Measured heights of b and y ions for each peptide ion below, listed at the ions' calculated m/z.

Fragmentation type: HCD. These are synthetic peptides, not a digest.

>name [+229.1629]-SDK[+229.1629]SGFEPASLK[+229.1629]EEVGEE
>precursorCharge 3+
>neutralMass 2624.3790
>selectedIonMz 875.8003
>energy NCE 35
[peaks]
* 148.060,6 = y1
* 317.202,14 = b1
* 334.124,2 = y3
* 395.247,6 = b3^2+
* 432.229,100 = b2
* 438.763,4 = b4^2+
* 467.274,7 = b5^2+
* 540.808,16 = b6^2+
* 605.329,62 = b7^2+
* 653.856,12 = b8^2+
* 689.374,15 = b9^2+
* 708.875,2 = y11^2+
* 732.890,9 = b10^2+
* 933.541,1 = b5
* 968.061,2 = b12^2+
* 1032.583,2 = b13^2+
* 1048.536,6 = y7
* 1080.609,2 = b6
* 1097.104,4 = b14^2+
* 1097.586,20 = y16^2+
* 1146.638,2 = b15^2+
* 1155.099,2 = y17^2+
* 1161.620,5 = y8
* 1209.652,6 = b7
* 1248.652,5 = y9
* 1319.689,2 = y10
* 1377.741,1 = b9
* 1416.742,9 = y11

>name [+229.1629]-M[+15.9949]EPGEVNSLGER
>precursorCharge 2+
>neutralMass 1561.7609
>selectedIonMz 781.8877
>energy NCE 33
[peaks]
* 175.119,73 = y1
* 304.162,3 = y2
* 361.183,11 = y3
* 377.206,35 = b1
* 474.267,8 = y4
* 506.248,61 = b2
* 529.267,5 = y10^2+
* 561.299,19 = y5
* 603.301,2 = b3
* 660.322,4 = b4
* 675.342,9 = y6
* 789.365,22 = b5
* 888.433,10 = b6
* 903.453,3 = y8
* 960.474,6 = y9
* 1002.476,5 = b7
* 1057.527,100 = y10
* 1089.508,4 = b8
* 1186.570,21 = y11
* 1202.592,3 = b9
* 1259.614,2 = b10
* 1388.656,5 = b11

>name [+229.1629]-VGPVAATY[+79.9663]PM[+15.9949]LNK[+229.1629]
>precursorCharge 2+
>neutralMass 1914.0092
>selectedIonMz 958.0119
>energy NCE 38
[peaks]
* 329.239,100 = b1
* 376.276,59 = y1
* 386.260,70 = b2
* 483.313,5 = b3
* 490.319,50 = y2
* 582.381,58 = b4
* 603.403,24 = y3
* 653.418,59 = b5
* 724.456,41 = b6
* 825.503,29 = b7
* 847.491,26 = y5
* 1068.533,25 = b8
* 1090.521,3 = y6
* 1191.568,4 = y7
* 1262.605,5 = y8
* 1333.642,2 = y9
* 1539.748,2 = b12

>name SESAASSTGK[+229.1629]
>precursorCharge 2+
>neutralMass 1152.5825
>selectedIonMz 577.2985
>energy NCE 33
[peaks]
* 217.082,30 = b2
* 304.114,9 = b3
* 433.297,42 = y2
* 446.188,8 = b5
* 534.345,53 = y3
* 621.377,66 = y4
* 708.409,100 = y5
* 779.446,37 = y6
* 937.515,9 = y8

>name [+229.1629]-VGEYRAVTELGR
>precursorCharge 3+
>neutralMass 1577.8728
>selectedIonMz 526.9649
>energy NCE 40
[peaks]
* 175.119,32 = y1
* 232.140,7 = y2
* 329.239,11 = b1
* 345.224,36 = y3
* 386.260,15 = b2
* 417.737,22 = b5^2+
* 451.264,3 = y8^2+
* 453.256,4 = b6^2+
* 474.267,13 = y4
* 502.790,7 = b7^2+
* 515.303,74 = b3
* 532.796,100 = y9^2+
* 553.314,11 = b8^2+
* 575.315,40 = y5
* 617.835,52 = b9^2+
* 625.828,14 = y11^2+
* 674.383,28 = y6
* 678.366,10 = b4
* 702.888,21 = b11^2+
* 745.420,37 = y7

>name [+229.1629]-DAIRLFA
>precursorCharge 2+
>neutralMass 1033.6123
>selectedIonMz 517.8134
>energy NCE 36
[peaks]
* 237.123,25 = y2
* 343.213,75 = b4^2+
* 345.197,32 = b1
* 399.755,11 = b5^2+
* 416.234,60 = b2
* 473.290,18 = b6^2+
* 506.309,7 = y4
* 529.318,39 = b3
* 619.393,17 = y5
* 690.430,100 = y6

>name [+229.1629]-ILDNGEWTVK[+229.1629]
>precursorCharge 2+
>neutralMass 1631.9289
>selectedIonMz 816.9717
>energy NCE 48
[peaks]
* 343.254,100 = b1
* 376.276,63 = y1
* 456.338,24 = b2
* 475.344,20 = y2
* 571.365,41 = b3
* 576.392,11 = y3
* 685.408,10 = b4
* 742.430,10 = b5
* 762.471,4 = y4
* 871.472,13 = b6
* 1057.552,2 = b7

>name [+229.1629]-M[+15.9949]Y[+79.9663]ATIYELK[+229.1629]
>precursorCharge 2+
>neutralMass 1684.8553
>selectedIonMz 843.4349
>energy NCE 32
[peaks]
* 376.276,100 = y1
* 377.206,20 = b1
* 489.360,74 = y2
* 618.402,38 = y3
* 620.235,10 = b2
* 691.272,11 = b3
* 781.466,74 = y4
* 792.320,14 = b4
* 894.550,29 = y5
* 905.404,13 = b5
* 995.597,20 = y6
* 1066.635,20 = y7
* 1068.467,7 = b6
* 1197.510,12 = b7
* 1309.664,15 = y8

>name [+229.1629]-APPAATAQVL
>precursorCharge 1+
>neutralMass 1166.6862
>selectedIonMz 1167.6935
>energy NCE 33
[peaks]
* 301.207,46 = b1
* 398.260,14 = b2
* 566.350,17 = b4
* 738.435,17 = b6
* 770.441,5 = y8
* 809.472,15 = b7
* 867.493,100 = y9
* 937.530,29 = b8
* 1036.599,15 = b9

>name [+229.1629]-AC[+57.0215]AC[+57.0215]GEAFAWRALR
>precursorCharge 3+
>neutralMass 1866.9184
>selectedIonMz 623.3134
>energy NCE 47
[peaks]
* 175.119,100 = y1
* 288.203,10 = y2
* 301.207,41 = b1
* 351.214,3 = y5^2+
* 359.240,26 = y3
* 386.732,4 = y6^2+
* 461.238,77 = b2
* 495.785,8 = y8^2+
* 515.341,2 = y4
* 532.275,39 = b3
* 692.306,18 = b4
* 701.421,3 = y5
* 704.351,1 = y12^2+
* 749.327,24 = b5
* 772.458,2 = y6
* 784.366,3 = y13^2+
* 878.370,25 = b6
* 949.407,9 = b7
* 1096.475,2 = b8